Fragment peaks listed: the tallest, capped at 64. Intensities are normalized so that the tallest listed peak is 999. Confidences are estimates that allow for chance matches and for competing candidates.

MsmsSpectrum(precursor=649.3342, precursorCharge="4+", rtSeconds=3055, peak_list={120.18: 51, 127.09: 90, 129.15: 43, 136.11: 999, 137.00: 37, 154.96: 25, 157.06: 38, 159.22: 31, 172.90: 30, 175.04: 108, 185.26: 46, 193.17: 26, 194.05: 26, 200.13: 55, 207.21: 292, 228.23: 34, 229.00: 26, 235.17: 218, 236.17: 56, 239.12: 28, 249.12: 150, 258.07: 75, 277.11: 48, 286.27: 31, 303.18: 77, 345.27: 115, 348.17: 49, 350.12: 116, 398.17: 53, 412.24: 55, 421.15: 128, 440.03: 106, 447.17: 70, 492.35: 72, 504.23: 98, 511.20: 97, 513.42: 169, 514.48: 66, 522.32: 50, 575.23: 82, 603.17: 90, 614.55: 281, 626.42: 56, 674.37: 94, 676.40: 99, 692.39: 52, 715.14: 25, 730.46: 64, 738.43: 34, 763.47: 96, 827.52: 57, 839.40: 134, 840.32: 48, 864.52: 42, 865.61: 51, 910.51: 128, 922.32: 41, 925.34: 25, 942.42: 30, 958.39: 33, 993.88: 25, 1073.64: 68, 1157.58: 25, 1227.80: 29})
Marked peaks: 175.04 (y1), 303.18 (y2), 513.42 (y4), 626.42 (y5), 763.47 (y6), 864.52 (y7), 1227.80 (y10), 614.55 (y10++), 185.26 (b2), 958.39 (b9), 839.40 (b8-H2O), 120.18 (F immonium), 136.11 (Y immonium), 514.48 (y4 M+1), 840.32 (b8-H2O M+1)
Putative peptide: LADDHGFTTFYVPEHTHIPIKR
Probability correct: 99%
Monoisotopic mass: 2593.3078 Da; Precursor mass error: -0.0 ppm; Share of listed intensity explained: 40%; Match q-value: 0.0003; Source protein: Luciferase-like domain-containing protein (MSMEG_5520, A0R3L9); Residues: 22-43; Organism: Mycolicibacterium smegmatis; Neutral mass: 2593.308 Da; Residues whose order the peaks leave open: L1-A2, D3-T9, F10-V12, P13-H15, P19-I20

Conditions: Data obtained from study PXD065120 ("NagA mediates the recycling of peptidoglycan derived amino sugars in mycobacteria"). Species: Mycolicibacterium smegmatis. Conditions of this sample: material: whole cells; medium: Middlebrook 7H9; time: mid-exponential phase (OD600 0.8); genotype: nagA deletion mutant. Proteins were digested with trypsin. Acquisition instrument: Orbitrap Fusion. MS2 resolution: low (0.5 m/z tolerance).